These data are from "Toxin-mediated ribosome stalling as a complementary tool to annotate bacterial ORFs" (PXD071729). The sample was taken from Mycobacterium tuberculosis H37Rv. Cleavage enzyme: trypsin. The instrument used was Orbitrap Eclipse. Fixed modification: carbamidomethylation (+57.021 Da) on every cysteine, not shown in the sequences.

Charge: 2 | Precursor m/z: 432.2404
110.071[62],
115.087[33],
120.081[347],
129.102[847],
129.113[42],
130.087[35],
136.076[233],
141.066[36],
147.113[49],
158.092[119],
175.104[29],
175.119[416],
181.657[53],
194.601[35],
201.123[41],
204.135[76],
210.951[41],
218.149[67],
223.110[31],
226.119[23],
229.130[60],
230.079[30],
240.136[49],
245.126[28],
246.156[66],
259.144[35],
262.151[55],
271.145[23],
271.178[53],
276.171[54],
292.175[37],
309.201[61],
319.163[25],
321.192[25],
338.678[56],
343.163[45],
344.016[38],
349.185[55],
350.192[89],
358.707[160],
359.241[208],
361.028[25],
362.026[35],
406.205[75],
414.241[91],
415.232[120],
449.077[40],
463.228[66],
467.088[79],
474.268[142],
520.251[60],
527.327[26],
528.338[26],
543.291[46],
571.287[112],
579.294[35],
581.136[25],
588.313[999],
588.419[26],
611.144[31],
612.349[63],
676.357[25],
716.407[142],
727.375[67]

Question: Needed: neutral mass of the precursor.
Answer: The m/z less the proton mass (1.00728), all multiplied by 2, is 862.466 Da.

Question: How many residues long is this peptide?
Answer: A total of 7 residues.

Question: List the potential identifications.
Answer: FKNDIAR [99%]

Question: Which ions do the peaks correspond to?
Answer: 120.081 is Imm-F | 129.113 is Imm-R | 158.092 is y(1)-NH3 | 175.119 is y(1) | 229.130 is y(2)-NH3 | 230.079 is int ND | 246.156 is y(2) | 259.144 is b(2)-NH3 | 276.171 is b(2) | 343.163 is int NDI | 350.192 is y(6)-NH3++ | 358.707 is y(6)++ | 359.241 is y(3) | 474.268 is y(4) | 571.287 is y(5)-NH3 | 588.313 is y(5) | 716.407 is y(6)

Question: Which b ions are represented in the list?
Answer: b2.

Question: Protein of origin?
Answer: Steroid C26-monooxygenase (cyp125, P9WPP1), residues 100 to 106.